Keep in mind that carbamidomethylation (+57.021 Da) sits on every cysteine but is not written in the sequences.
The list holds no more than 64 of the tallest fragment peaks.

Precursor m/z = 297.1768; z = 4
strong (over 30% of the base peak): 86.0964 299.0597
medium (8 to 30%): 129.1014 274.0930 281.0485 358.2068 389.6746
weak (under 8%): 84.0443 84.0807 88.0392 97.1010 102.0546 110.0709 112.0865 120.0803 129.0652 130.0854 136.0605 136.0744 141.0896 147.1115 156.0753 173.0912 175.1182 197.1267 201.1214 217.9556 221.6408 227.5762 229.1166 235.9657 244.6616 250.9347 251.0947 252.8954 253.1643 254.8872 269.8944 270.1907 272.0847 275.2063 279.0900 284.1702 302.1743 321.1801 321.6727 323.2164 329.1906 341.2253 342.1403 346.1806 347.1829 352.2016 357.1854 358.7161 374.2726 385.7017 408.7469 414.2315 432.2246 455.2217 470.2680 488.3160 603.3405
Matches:
#1 LRAEIDNVKK	99%
Precursor error: -8.1 ppm
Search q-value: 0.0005
Organism: Homo sapiens
Order not fixed by the main ion series: none
Matched peaks:
y_1: 147.1115
y_2: 275.2063
y_3: 374.2726
y_4: 488.3160
y_4^2+: 244.6616
y_5: 603.3405
y_5^2+: 302.1743
y_6^2+: 358.7161
y_9^3+: 358.2068
b_2: 270.1907
b_3: 341.2253
b_4: 470.2680
y_1-H2O: 129.1014
y_1-NH3: 130.0854
y_7-H2O^2+: 414.2315
b_2-NH3: 253.1643
b_3-H2O: 323.2164
int. RAE: 357.1854
E-H2O immonium: 84.0443
K-NH3 immonium: 84.0807
L/I immonium: 86.0964
D immonium: 88.0392
E immonium: 102.0546
R-NH3 immonium: 112.0865

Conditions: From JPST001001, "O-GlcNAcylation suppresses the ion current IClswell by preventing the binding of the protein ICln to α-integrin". This one is from Homo sapiens. Proteins were proteolysed with trypsin. Data acquired on Q Exactive.